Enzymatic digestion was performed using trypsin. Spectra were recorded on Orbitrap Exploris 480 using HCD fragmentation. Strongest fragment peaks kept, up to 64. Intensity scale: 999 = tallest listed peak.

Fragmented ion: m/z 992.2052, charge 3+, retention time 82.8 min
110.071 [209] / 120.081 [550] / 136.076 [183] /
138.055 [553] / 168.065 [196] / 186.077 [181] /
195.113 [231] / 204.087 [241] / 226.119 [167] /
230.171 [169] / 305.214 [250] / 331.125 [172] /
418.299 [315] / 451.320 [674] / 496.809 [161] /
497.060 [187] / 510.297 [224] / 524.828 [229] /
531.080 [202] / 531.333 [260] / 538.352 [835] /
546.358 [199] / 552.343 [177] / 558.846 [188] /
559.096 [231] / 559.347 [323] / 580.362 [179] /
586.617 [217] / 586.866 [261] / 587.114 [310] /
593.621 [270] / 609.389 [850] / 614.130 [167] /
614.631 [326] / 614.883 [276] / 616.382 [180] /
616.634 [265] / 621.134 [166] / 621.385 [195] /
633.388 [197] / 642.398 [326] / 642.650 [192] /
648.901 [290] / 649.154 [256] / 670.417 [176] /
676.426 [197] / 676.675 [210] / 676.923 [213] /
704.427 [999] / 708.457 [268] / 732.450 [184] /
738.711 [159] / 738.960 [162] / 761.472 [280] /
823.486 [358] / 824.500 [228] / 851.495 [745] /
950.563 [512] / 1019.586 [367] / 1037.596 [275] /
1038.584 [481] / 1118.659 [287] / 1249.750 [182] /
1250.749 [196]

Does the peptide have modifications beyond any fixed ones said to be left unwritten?
Yes, this peptide has a TMTpro tag on the N-terminus and a TMTpro tag on K22.

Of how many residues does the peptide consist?
22 amino acid residues.

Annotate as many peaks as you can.
120.081 [F immonium], 305.214 [cleaved tag], 331.125 [internal SEN], 418.299 [b1], 451.320 [y1], 538.352 [y2], 546.358 [b2], 609.389 [y3], 633.388 [b3], 704.427 [b4], 708.457 [y4], 823.486 [y5], 851.495 [b5], 950.563 [b6], 1019.586 [b7-H2O], 1037.596 [b7], 1038.584 [y7], 1118.659 [b8-H2O], 1249.750 [b9], 1250.749 [b9 isotope]

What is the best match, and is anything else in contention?
#1 [+304.2071]-IQSAFVSVLSENDELSQDVASK[+304.2071] - firm

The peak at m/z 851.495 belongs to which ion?
At m/z 851.495 the ion is b5, which denotes the first 5 residues (IQSAF), charge 1+.

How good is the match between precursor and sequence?
The error is +4.9 ppm relative to the theoretical m/z of 992.2003.

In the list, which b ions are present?
b1, b2, b3, b4, b5, b6, b7 and b9.

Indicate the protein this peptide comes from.
Proteasome adapter and scaffold protein ECM29 (ECPAS, Q5VYK3), residues 986 to 1007.